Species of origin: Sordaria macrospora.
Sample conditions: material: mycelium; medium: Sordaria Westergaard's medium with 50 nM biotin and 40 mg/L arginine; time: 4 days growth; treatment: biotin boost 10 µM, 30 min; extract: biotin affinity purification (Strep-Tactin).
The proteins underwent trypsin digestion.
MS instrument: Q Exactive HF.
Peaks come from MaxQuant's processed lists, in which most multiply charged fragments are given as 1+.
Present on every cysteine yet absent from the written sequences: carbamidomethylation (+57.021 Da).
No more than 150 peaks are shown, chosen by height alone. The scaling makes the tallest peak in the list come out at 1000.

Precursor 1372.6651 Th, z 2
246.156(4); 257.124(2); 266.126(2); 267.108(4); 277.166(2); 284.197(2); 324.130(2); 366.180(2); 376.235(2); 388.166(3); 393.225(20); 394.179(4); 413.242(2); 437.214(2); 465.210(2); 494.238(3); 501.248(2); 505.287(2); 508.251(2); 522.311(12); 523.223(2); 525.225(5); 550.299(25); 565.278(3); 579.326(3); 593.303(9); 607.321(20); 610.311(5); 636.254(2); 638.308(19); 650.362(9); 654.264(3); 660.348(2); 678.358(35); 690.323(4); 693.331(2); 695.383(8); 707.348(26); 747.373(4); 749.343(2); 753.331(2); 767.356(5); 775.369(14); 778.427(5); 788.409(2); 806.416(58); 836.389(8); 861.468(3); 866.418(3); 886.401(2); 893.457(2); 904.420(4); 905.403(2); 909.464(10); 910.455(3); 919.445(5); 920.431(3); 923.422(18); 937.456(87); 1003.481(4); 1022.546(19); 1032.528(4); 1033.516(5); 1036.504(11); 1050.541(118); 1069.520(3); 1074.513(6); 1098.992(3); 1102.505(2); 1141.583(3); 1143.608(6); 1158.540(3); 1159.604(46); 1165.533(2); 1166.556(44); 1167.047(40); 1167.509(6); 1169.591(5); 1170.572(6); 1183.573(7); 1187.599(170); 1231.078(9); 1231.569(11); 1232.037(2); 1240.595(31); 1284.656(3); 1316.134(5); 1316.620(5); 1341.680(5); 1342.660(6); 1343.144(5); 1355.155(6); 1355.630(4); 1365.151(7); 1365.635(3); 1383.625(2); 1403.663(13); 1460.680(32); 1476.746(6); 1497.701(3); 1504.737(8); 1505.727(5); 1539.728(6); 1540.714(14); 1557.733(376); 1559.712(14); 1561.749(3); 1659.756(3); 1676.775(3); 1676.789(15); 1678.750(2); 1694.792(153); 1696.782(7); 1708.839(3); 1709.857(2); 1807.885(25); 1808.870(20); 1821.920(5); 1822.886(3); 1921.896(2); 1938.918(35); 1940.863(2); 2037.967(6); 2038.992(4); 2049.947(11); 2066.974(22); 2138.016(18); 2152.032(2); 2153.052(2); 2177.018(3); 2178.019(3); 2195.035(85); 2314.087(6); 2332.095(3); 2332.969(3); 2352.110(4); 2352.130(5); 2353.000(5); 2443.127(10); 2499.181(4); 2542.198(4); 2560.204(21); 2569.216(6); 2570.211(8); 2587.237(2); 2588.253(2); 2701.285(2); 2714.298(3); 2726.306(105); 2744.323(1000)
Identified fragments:
* 246.156 = y2
* 393.225 = y3
* 593.303 = y5
* 707.348 = y6
* 836.389 = y7
* 923.422 = y8
* 1036.504 = y9
* 1183.573 = y10
* 1240.595 = y11
* 1403.663 = y12
* 1460.680 = y13
* 1557.733 = y14
* 1694.792 = y15
* 1807.885 = y16
* 1938.918 = y17
* 2066.974 = y18
* 2138.016 = y19
* 1069.520 = y19 2+
* 2195.035 = y20
* 2332.095 = y21
* 1166.556 = y21 2+
* 1231.078 = y22 2+
* 2560.204 = y23
* 1316.134 = y24 2+
* 284.197 = b3
* 413.242 = b4
* 550.299 = b5
* 607.321 = b6
* 678.358 = b7
* 806.416 = b8
* 937.456 = b9
* 1050.541 = b10
* 1187.599 = b11
* 1284.656 = b12
* 1341.680 = b13
* 1504.737 = b14
* 1561.749 = b15
* 1708.839 = b16
* 1821.920 = b17
* 2152.032 = b20
* 2352.110 = b22
* 2499.181 = b23
* 690.323 = y6-NH3
* 693.331 = y12-H2O 2+
* 1539.728 = y14-H2O
* 1540.714 = y14-NH3
* 1676.789 = y15-H2O
* 1921.896 = y17-NH3
* 2049.947 = y18-NH3
* 2177.018 = y20-H2O
* 2314.087 = y21-H2O
* 2443.127 = y22-H2O
* 2542.198 = y23-H2O
* 660.348 = b7-H2O
* 788.409 = b8-H2O
* 919.445 = b9-H2O
* 920.431 = b9-NH3
* 1032.528 = b10-H2O
* 1033.516 = b10-NH3
* 1169.591 = b11-H2O
* 1170.572 = b11-NH3
* 579.326 = a6
* 650.362 = a7
* 909.464 = a9
* 1022.546 = a10
* 1159.604 = a11
* 1476.746 = a14
* 2744.323 = prec
* 257.124 = GAQ internal
* 266.126 = HGA internal
* 267.108 = EH internal
* 324.130 = EHG internal
* 366.180 = VEH internal
* 388.166 = GAQM internal
* 437.214 = AVEH internal
* 2153.052 = b20 isotope
* 2178.019 = y20-H2O isotope
Possible sequences:
1. IAVEHGAQMIHPGYGFLSENAEFAR	99%
Calculated monoisotopic mass: 2743.3177 Da
Mass error: -0.7 ppm
Intensity explained: 86%
Cleavages seen: 22 of 24
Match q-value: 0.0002
Precursor neutral mass: 2743.316 Da
Stretches of unproven order: A21-E22, A24-R25